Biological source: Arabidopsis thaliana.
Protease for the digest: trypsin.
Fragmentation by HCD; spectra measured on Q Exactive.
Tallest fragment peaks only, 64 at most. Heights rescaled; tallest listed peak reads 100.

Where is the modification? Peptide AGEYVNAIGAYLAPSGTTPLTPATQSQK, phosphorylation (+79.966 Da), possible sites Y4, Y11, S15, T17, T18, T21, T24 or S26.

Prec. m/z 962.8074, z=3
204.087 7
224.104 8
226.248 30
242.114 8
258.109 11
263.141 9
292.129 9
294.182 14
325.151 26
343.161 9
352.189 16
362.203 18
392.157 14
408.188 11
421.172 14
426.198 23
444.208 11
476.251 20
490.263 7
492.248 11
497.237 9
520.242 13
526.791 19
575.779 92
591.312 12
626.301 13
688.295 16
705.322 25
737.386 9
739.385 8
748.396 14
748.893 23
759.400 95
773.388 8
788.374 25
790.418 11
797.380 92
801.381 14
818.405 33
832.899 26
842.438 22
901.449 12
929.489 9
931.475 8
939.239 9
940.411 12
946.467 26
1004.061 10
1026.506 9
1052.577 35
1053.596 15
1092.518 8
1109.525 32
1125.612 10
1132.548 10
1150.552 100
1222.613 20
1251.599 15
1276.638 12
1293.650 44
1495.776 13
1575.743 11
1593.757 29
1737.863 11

The modified site is T21, giving AGEYVNAIGAYLAPSGTTPLT[Phospho]PATQSQK. Supporting ion data: y10++ at 575.779, y8+ at 940.411 and y10+ at 1150.552. Fit: T21, not T18. The evidence from y5+ at 591.312 and y7+ at 759.400 fits T21 and not T24. T21, not T17, is consistent with y10++ at 575.779, y10+ at 1150.552 and y11+ at 1251.599.

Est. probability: 0.99
Identified fragments:
362.203: y3+
490.263: y4+
591.312: y5+
759.400: y7+
940.411: y8+
1150.552: y10+
575.779: y10++
1251.599: y11+
626.301: y11++
1593.757: y15+
797.380: y15++
832.899: y16++
258.109: b3+
421.172: b4+
520.242: b5+
705.322: b7+
818.405: b8+
946.467: b10+
1109.525: b11+
1222.613: b12+
1293.650: b13+
842.438: y8-H3PO4+
1052.577: y10-H3PO4+
1132.548: y10-H2O+
526.791: y10-H3PO4++
1495.776: y15-H3PO4+
1575.743: y15-H2O+
748.396: y15-H3PO4++
788.374: y15-H2O++
688.295: b7-NH3+
801.381: b8-NH3+
492.248: a5+
224.104: internal PSG-H2O
242.114: internal PSG
263.141: internal YV
292.129: internal GAY
343.161: internal PSGT
392.157: internal PLT[Phospho]
444.208: internal PSGTT
748.893: y15-H3PO4++ 13C